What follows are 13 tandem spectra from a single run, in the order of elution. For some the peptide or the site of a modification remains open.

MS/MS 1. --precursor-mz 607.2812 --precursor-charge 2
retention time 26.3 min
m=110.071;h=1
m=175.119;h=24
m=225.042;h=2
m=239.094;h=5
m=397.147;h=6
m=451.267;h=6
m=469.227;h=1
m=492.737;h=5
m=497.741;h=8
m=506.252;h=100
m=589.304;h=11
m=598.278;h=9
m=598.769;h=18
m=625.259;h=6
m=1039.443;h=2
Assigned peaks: y1 (175.119), y4 (589.304), y8++ (506.252), b4 (397.147), b6 (625.259), b9 (1039.443), y7-NH3++ (469.227), y8-NH3++ (497.741), precursor-H2O++ (598.278), precursor-NH3++ (598.769), imm. H (110.071)
Peptide: SDGHIDERER
Certainty: 90%
Theoretical neutral mass: 1212.5483 Da
Error: -0.4 ppm
Taxon: Pseudomonas putida

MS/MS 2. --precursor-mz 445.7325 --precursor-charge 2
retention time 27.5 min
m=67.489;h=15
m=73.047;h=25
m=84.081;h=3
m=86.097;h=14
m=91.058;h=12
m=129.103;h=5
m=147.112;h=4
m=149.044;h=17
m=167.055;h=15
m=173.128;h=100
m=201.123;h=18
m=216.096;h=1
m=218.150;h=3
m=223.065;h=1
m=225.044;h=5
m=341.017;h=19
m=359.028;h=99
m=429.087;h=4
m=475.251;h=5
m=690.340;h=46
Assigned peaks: y1 (147.112), y2 (218.150), y4 (475.251), y6 (690.340), b2 (201.123), y1-H2O (129.103), a2 (173.128), internal SQ (216.096), imm. K-NH3 (84.081), imm. L/I (86.097)
Peptide: SLSQQEAK
Certainty: 99%
Theoretical neutral mass: 889.4505 Da
Error: -0.1 ppm
Taxon: Pseudomonas putida

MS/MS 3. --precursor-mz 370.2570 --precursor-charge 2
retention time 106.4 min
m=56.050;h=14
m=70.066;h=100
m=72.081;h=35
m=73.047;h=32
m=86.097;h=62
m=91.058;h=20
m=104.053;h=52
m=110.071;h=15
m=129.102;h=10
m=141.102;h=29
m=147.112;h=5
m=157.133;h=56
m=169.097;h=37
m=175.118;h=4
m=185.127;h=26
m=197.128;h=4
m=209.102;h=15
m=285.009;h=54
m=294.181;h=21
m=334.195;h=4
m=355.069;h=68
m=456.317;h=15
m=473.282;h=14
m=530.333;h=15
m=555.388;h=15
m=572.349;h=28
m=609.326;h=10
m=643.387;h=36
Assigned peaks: y1 (147.112), y4 (456.317), y5 (555.388), b2 (185.127), y1-H2O (129.102), a2 (157.133), imm. P (70.066), imm. V (72.081), imm. L/I (86.097)
Peptide: AIVPVLK
Certainty: 65%
Runners-up: ALVPVIK, 20%

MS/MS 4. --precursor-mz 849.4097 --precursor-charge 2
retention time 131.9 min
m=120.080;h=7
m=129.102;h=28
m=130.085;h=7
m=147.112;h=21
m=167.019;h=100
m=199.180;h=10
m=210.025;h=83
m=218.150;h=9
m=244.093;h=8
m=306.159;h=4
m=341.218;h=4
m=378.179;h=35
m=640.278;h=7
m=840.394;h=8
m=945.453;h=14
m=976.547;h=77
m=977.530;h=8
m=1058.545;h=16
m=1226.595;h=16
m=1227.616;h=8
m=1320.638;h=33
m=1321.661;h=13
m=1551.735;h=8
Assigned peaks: y1 (147.112), y2 (218.150), y3 (378.179), y5 (640.278), b8 (945.453), b9 (1058.545), b11 (1320.638), y1-H2O (129.102), y1-NH3 (130.085), precursor-H2O++ (840.394), imm. F (120.080)
Peptide: SRTQLTEEIFDC[Carbamidomethyl]AK
Certainty: 90%
Theoretical neutral mass: 1696.8090 Da
Error: -2.5 ppm
Taxon: Pseudomonas putida

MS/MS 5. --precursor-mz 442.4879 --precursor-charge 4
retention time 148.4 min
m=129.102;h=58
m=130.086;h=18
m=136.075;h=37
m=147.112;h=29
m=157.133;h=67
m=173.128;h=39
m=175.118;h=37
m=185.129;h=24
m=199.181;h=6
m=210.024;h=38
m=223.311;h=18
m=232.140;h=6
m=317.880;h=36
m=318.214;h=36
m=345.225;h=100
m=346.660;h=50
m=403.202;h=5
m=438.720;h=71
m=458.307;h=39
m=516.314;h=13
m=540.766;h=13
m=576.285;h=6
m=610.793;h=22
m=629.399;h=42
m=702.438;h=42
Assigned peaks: y1 (175.118), y2 (232.140), y3 (345.225), y4 (458.307), b6++ (346.660), b7++ (403.202), b8++ (438.720), b10++ (540.766), b11++ (576.285), b12-H2O++ (610.793), internal IA-CO (157.133), internal IA (185.129)
Peptide: RDPADHIAFGASALLGR
Certainty: 99%
Theoretical neutral mass: 1765.9224 Da
Error: +0.1 ppm
Taxon: Pseudomonas putida

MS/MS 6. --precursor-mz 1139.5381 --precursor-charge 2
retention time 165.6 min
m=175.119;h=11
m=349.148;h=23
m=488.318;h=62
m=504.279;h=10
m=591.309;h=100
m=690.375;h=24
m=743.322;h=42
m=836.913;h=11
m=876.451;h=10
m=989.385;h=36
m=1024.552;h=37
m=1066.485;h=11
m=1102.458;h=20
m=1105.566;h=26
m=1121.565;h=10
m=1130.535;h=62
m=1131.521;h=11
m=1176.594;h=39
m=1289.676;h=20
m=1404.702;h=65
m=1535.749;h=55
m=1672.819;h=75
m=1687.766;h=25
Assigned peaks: y5 (504.279), y6 (591.309), y7 (690.375), y8 (876.451), y11 (1105.566), y12 (1176.594), y13 (1289.676), y14 (1404.702), y15 (1535.749), y16 (1672.819), y16++ (836.913), b3 (349.148), b6 (743.322), b8 (989.385), b9 (1102.458), b15 (1687.766), b20++ (1066.485), precursor-H2O++ (1130.535)
Peptide: AYNWAHMDIAGTAWVSGGKDK
Certainty: 99%
Theoretical neutral mass: 2277.0637 Da
Error: -0.9 ppm
Taxon: Pseudomonas putida

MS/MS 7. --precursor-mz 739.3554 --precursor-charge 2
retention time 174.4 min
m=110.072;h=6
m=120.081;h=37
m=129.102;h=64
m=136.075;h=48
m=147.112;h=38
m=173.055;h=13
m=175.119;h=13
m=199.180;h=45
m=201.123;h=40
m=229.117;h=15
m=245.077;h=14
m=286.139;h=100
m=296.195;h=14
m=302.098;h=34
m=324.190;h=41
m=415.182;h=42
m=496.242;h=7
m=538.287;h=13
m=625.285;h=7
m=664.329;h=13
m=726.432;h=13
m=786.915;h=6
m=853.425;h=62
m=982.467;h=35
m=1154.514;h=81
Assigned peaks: y1 (147.112), y4 (538.287), y7 (853.425), y8 (982.467), y10 (1154.514), b3 (324.190), b5 (496.242), b6 (625.285), y1-H2O (129.102), a3 (296.195), internal GD (173.055), internal IS (201.123), internal DE (245.077), internal IGD (286.139), internal GDE (302.098), internal IGDE (415.182), imm. Y (136.075)
Peptide: [Gln->pyro-Glu]-QVIGDEISDDYIK
Certainty: 90%
Theoretical neutral mass: 1476.6984 Da
Error: -1.5 ppm
Taxon: Pseudomonas putida

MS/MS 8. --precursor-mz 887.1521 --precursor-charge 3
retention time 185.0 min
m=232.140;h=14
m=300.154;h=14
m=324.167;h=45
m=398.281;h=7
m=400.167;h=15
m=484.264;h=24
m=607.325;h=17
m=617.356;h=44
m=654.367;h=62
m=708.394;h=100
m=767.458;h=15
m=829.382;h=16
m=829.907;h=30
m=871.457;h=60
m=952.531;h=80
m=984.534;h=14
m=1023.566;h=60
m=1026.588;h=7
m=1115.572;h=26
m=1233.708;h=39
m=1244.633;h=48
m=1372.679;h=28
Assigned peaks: y4 (484.264), y6 (654.367), y7 (767.458), y9 (952.531), y10 (1023.566), y12 (1233.708), y12++ (617.356), b4 (398.281), b10 (1026.588), internal EVA (300.154)
Peptide: IGKVSELEVAVADDPLAGQLGIAHTR
Certainty: 90%
Theoretical neutral mass: 2658.4341 Da
Error: +0.1 ppm
Taxon: Pseudomonas putida
Further peaks fit a co-eluting peptide: GGPGMQEMLYPTSYLK/2 at m/z 886.42, with b5 (400.167), y6 (708.394), y7 (871.457), y10 (1244.633), y11 (1372.679)

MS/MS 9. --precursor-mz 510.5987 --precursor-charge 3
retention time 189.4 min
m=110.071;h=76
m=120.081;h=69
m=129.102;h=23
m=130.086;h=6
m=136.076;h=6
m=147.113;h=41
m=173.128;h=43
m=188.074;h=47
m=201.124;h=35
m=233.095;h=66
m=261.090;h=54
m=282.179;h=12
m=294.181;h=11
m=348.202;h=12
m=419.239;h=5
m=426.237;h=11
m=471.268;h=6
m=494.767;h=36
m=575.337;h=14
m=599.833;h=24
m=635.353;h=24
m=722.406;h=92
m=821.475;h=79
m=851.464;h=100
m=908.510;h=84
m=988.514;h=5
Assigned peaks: y1 (147.113), y2 (294.181), y7 (851.464), y7++ (426.237), y8 (988.514), y8++ (494.767), y10++ (599.833), y11++ (635.353), b2 (261.090), y1-H2O (129.102), y1-NH3 (130.086), a2 (233.095), internal API (282.179), internal PIH (348.202), internal APIH (419.239), imm. H (110.071), imm. F (120.081)
Peptide: MEAPIHPFAELFK
Certainty: 99%
Theoretical neutral mass: 1528.7748 Da
Error: -0.4 ppm
Taxon: Pseudomonas putida

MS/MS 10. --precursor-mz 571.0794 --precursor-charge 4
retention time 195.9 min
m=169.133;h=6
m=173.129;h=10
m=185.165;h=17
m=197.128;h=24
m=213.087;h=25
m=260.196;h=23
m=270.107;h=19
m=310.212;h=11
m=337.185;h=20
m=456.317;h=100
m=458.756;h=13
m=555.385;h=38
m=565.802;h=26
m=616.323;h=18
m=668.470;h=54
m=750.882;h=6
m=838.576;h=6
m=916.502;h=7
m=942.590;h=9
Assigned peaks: y2 (260.196), y4 (456.317), y5 (555.385), y6 (668.470), y8 (838.576), b8 (916.502), b8++ (458.756), b10++ (565.802), b11++ (616.323), b14++ (750.882), internal VP-CO (169.133), internal VP (197.128), internal PD (213.087), internal PDG (270.107), internal LVP (310.212)
Peptide: KYVHIGFAVDTPDGLLVPVIK
Certainty: 90%
Theoretical neutral mass: 2280.2882 Da
Error: +0.1 ppm
Taxon: Pseudomonas putida

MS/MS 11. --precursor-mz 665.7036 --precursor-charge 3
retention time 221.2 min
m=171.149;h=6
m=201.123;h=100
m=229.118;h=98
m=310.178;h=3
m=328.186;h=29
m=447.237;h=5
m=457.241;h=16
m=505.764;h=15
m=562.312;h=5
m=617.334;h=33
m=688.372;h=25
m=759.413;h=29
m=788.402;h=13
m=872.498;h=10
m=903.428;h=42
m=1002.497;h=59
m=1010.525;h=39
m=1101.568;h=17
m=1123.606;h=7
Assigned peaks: y4 (447.237), y6 (617.334), y7 (688.372), y8 (759.413), y9 (872.498), b10 (1010.525), b10++ (505.764), b11 (1123.606), b11++ (562.312)
Peptide: ALRADSPLGEILAAGLANSR
Certainty: 90%
Theoretical neutral mass: 1994.0909 Da
Error: -1.0 ppm
Taxon: Pseudomonas putida

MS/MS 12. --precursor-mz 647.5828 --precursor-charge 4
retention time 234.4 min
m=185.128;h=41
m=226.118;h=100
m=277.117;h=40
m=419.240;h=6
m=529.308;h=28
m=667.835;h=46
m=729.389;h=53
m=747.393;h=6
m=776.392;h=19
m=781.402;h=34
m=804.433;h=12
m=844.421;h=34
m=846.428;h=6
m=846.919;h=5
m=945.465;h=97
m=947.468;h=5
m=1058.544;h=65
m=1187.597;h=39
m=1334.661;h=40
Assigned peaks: y6 (729.389), y7 (844.421), y8 (945.465), y9 (1058.544), y10 (1187.597), y11 (1334.661), y11++ (667.835), y13++ (781.402), b2 (185.128), internal PQ (226.118), internal FE (277.117)
Peptide: ALWPQVTTENLFELTDYAGYKK
Certainty: 90%
Theoretical neutral mass: 2586.3006 Da
Error: +0.6 ppm
Taxon: Pseudomonas putida

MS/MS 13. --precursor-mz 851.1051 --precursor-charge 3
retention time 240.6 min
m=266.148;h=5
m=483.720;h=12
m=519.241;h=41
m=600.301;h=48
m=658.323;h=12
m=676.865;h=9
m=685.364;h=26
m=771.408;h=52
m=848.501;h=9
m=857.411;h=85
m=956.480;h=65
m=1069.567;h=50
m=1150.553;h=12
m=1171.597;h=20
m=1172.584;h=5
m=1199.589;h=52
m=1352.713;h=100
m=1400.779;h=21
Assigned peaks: y5 (685.364), y7 (857.411), y8 (956.480), y9 (1069.567), y12 (1352.713), y12++ (676.865), b7 (658.323), b8 (771.408), b12 (1199.589), b12++ (600.301), a12 (1171.597)
Peptide: GRSTANALWGNAPSVLVGDFLYSR
Certainty: 90%
Theoretical neutral mass: 2550.2979 Da
Error: -1.7 ppm
Taxon: Pseudomonas putida

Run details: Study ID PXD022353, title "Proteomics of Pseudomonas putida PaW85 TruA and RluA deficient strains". The origin of the sample is Pseudomonas putida KT2440. Conditions of this sample: strain: PaW85 (KT2440 isogenic); material: whole cells; genotype: truA deletion; medium: M9 glucose + casamino acids; time: mid-log phase. The protein sample was treated with trypsin for digestion. The measurements were made on LTQ Orbitrap XL.